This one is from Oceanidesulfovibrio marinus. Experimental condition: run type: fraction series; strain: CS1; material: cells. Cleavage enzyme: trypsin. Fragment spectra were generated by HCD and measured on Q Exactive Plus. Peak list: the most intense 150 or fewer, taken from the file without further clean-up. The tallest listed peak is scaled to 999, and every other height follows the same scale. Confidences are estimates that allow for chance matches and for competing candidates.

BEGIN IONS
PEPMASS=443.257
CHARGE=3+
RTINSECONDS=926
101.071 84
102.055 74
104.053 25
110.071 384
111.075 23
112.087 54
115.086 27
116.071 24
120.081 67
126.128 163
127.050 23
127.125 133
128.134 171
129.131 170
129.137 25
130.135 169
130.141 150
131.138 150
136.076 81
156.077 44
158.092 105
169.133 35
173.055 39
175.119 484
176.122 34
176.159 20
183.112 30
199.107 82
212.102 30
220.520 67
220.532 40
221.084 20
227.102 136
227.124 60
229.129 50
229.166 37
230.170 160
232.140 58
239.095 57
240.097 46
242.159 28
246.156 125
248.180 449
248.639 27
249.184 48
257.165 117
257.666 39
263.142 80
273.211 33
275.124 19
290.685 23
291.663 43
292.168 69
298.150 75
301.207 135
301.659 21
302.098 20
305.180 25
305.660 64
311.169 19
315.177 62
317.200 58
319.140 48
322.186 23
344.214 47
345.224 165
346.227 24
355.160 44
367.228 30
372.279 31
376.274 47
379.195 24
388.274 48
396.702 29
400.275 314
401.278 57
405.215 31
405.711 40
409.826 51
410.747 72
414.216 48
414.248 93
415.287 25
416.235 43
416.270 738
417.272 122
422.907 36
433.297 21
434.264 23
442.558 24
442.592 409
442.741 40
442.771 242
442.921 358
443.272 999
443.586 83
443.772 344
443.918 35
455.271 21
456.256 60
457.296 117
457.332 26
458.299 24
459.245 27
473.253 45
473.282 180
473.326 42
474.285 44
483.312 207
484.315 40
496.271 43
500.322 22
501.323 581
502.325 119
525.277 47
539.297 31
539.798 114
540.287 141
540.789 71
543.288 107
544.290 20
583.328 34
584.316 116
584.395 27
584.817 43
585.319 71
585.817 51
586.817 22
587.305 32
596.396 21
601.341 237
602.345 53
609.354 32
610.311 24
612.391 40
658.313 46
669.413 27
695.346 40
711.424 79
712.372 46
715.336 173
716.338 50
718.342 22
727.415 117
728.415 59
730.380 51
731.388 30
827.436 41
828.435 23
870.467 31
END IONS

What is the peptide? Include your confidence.
(tmt)-AVTPEQQVAR - very high

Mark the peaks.
b3	501.323
y1	175.119
b2	400.275
y5	601.341
b3-H2O	483.312
y4	473.282
reporter	128.134
reporter	129.131
reporter	130.135
y3	345.224
reporter	126.128
whole tag	230.170
reporter	131.138
reporter	130.141
b1	301.207
reporter	127.125
y2	246.156
b3 M+1	502.325
b5	727.415
y5-NH3	584.316
y1-NH3	158.092
imm Q	101.071
imm E	102.055
y5-NH3 M+1	585.319
y4-NH3	456.256
b5 M+1	728.415
b2 M+1	401.278
imm R-NH3	112.087
y5 M+1	602.345
y6	730.380
y2-NH3	229.129
y6-H2O	712.372
int. PEQ	355.160
y4 M+1	474.285
a3	473.326
y7	827.436
y7-NH3++	405.711
b3-H2O M+1	484.315
y1 M+1	176.122
a1	273.211
a2	372.279
y7-H2O++	405.215
y6 M+1	731.388
reporter	129.137
y3 M+1	346.227
y7 M+1	828.435
y4-H2O	455.271

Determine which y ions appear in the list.
y1, y2, y3, y4, y5, y6 and y7.

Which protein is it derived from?
Pyruvate kinase (pyk, A0A6P1ZEY1), residues 400 to 409.

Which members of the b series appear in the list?
b1, b2, b3 and b5.

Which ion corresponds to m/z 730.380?
Peak at m/z 730.380, assigned y6: the last 6 residues (EQQVAR), charge 1+.